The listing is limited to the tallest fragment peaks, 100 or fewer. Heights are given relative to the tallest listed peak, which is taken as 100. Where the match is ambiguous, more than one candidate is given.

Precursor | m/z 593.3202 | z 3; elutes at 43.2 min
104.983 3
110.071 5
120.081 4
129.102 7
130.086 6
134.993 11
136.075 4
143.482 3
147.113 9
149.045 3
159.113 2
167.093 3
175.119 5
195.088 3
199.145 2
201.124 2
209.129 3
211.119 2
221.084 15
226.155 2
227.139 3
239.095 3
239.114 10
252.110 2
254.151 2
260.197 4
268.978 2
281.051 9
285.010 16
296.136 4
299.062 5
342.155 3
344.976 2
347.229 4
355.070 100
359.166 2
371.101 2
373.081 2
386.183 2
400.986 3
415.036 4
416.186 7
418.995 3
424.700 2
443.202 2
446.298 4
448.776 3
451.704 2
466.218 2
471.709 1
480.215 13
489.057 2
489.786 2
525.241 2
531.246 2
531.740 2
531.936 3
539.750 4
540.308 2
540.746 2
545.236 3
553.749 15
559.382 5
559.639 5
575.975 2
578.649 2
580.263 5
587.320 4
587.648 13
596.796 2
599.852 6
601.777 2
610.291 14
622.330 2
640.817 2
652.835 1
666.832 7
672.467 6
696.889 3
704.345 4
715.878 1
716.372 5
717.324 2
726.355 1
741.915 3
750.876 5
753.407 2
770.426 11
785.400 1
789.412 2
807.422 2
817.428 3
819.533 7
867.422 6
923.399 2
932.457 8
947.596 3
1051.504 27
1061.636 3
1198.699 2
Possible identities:
1) THFH[Carbamidomethyl]HNQFIIVSLK, 65%
Observed mass: 1776.939 Da
Ions assigned: b8 2+ 553.75, b9 2+ 610.29, b7 2+ 480.22, precursor-NH3 3+ 587.65, y12 2+ 770.43, b2 239.11, y1 147.11, y7 819.53, b6 2+ 416.19, y1-H2O 129.10, b10 2+ 666.83, y1-NH3 130.09, y6 672.47, y10 2+ 599.85, y5 559.38, b4 580.26, Imm-H 110.07, b12-H2O 2+ 750.88, b11 2+ 716.37, y13 3+ 559.64, y3 347.23, precursor-H2O 3+ 587.32, y4 446.30, Imm-F 120.08, y2 260.20, y11 2+ 696.89, y8 947.60, y9 1061.64, b8-NH3 2+ 545.24, b5 717.32, b9-NH3 2+ 601.78, b3 386.18, y10 1198.70, b5 2+ 359.17, b13-H2O 2+ 807.42, a2 211.12

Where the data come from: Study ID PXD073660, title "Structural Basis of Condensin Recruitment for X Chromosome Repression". Sample organism: Caenorhabditis elegans. The sample: treatment: BS3 cross-linking; dose: 0.5 mM BS3; extract: in-gel trypsin digest of cross-linked bands. Digestion protease: trypsin. Acquisition instrument: Orbitrap Ascend.